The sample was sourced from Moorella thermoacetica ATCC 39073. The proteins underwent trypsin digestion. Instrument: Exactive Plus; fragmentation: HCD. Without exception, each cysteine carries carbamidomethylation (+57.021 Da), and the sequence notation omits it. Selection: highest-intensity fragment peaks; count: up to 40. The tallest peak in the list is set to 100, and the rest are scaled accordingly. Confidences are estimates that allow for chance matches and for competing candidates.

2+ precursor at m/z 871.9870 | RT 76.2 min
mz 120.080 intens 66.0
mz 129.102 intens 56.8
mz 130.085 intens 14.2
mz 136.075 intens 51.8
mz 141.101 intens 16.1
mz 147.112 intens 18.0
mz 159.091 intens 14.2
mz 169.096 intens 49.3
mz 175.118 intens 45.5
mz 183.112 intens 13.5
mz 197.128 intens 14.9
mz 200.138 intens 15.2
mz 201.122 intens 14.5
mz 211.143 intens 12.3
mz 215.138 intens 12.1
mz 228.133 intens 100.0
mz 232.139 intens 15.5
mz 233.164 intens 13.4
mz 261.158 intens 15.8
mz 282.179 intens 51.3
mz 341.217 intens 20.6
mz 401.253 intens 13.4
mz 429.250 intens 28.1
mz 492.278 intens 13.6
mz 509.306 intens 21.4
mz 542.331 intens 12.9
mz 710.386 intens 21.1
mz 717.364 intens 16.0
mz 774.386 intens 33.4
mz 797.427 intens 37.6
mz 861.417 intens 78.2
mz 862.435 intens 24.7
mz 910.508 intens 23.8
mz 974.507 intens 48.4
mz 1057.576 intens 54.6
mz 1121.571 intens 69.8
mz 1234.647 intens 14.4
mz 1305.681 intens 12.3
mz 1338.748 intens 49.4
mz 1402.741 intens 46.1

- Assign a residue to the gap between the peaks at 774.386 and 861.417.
  Difference 87.031, in line with serine (S) (residue mass 87.032).

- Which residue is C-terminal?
  It is arginine (R).

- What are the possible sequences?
  LNLPAIFISGGPM(ox)LAGR
Chance of being right: 99%

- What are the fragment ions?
  228.133 = b2; 861.417 = y9; 1121.571 = y11; 120.080 = imm F; 1057.576 = y11-CH4SO; 282.179 = LPA internal; 1338.748 = y14-CH4SO; 169.096 = PA internal; 974.507 = y10; 1402.741 = y14; 175.118 = y1; 774.386 = y8; 429.250 = PAIF internal; 910.508 = y10-CH4SO; 509.306 = b5; 710.386 = y8-CH4SO; 341.217 = b3; 141.101 = PA-CO internal; 717.364 = y7; 261.158 = IF internal; 232.139 = y2; 200.138 = a2; 201.122 = IS internal; 1234.647 = y12; 492.278 = b5-NH3; 183.112 = IS-H2O internal; 233.164 = IF-CO internal; 542.331 = PAIFI internal; 1305.681 = y13; 211.143 = LP internal

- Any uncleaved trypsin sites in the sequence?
  No missed sites.

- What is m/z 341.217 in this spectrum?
  m/z 341.217 is assigned as b3, that is, the first 3 residues (LNL), charge 1+.

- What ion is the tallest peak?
  The ion b2 gives the peak at m/z 228.133; it corresponds to the first 2 residues (LN), charge 1+.

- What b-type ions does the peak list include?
  b2, b3 and b5.